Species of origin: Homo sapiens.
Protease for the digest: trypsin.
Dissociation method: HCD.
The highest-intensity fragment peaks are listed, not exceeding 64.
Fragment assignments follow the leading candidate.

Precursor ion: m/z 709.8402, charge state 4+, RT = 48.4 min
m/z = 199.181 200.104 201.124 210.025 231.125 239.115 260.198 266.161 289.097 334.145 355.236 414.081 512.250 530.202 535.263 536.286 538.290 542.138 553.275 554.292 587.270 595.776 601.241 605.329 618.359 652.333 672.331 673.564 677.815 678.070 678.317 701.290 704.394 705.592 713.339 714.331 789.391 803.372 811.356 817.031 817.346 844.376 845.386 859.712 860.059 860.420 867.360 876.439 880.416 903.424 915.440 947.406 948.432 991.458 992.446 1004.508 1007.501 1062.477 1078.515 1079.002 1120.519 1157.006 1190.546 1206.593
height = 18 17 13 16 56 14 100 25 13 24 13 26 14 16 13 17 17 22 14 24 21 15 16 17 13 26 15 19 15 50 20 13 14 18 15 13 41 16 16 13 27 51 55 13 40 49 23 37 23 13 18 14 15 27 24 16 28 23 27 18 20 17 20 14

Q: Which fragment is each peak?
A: 260.198 -> y2, 844.376 -> b14^2+, 860.420 -> y7, 789.391 -> y6, 1007.501 -> y8, 1078.515 -> y9, 652.333 -> y5, 266.161 -> b2, 915.440 -> b16^2+, 705.592 -> prec-NH3^4+, 200.104 -> int GAA, 538.290 -> y4, 530.202 -> int HNYD, 803.372 -> y14-NH3^2+, 677.815 -> y23^4+, 948.432 -> y16^2+, 1206.593 -> y11, 553.275 -> b5, 289.097 -> int C(+57.02)GA, 859.712 -> b22^3+, 903.424 -> y23^3+, 535.263 -> b5-H2O

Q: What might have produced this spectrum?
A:
1. KHTGEKPYLC(+57.02)QQC(+57.02)GAAFAHNYDLK: 0.99